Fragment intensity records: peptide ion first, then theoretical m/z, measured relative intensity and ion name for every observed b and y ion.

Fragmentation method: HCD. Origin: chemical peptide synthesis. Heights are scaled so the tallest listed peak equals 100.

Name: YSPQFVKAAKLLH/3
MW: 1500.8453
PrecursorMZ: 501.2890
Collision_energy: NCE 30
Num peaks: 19
156.077 35 y1
251.103 23 b2
269.161 7 y2
291.192 1 y5^2
326.711 3 y6^2
382.245 4 y3
390.758 4 y7^2
440.292 1 y8^2
496.764 2 b9^2
510.340 3 y4
513.827 13 y9^2
577.856 11 y10^2
581.377 4 y5
626.382 100 y11^2
652.414 7 y6
669.898 25 y12^2
780.509 8 y7
879.577 3 y8
1026.646 6 y9

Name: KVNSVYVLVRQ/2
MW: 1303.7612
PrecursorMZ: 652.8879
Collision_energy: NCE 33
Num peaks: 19
147.076 90 y1
228.171 17 b2
303.178 12 y2
342.214 10 b3
402.246 13 y3
429.246 6 b4
515.330 27 y4
528.314 13 b5
579.853 13 b10^2
614.398 31 y5
691.377 6 b6
777.462 98 y6
790.446 6 b7
876.530 27 y7
903.530 2 b8
963.562 35 y8
1002.598 4 b9
1077.605 100 y9
1176.674 42 y10

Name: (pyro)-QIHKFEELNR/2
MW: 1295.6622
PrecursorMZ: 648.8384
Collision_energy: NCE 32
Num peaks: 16
175.119 19 y1
289.162 4 y2
362.182 64 b3
402.246 14 y3
468.251 7 y7^2
490.277 38 b4
531.289 19 y4
536.780 32 y8^2
637.346 14 b5
660.331 32 y5
766.388 5 b6
807.400 100 y6
895.431 4 b7
935.495 47 y7
1008.515 2 b8
1072.553 2 y8

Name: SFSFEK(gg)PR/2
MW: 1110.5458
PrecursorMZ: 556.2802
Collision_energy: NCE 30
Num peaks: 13
175.119 5 y1
235.108 33 b2
272.172 18 y2
322.140 8 b3
322.180 2 y4^2
395.714 6 y5^2
439.230 9 y6^2
512.764 3 y7^2
514.310 20 y3
643.352 36 y4
790.421 30 y5
840.389 2 b6
877.453 100 y6